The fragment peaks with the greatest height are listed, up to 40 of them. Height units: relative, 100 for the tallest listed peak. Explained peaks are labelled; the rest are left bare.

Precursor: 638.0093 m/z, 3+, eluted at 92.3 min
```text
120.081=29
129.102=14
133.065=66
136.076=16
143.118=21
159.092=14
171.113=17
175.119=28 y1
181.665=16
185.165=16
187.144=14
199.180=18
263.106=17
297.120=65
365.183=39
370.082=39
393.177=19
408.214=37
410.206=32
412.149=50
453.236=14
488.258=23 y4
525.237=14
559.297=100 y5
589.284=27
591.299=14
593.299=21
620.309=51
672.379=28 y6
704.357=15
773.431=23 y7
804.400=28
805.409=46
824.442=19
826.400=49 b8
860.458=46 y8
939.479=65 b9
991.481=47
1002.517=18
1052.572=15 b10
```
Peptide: KLAEPGDDLLSTIAQANR
Certainty: 0.90
Monoisotopic mass: 1911.0062 Da; Intensity explained: 31%; Bond coverage: 8 of 17; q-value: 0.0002; Source protein: Putative cytochrome P450 141 (cyp141, P9WPL7); Protein's organism: Mycobacterium tuberculosis; Measured neutral mass: 1911.006 Da; Residues whose order the peaks leave open: K1-D8, Q15-N17

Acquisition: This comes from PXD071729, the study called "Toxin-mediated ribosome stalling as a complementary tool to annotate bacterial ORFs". The sample comes from Mycobacterium tuberculosis H37Rv. Cleavage enzyme: trypsin. Recorded on Orbitrap Eclipse.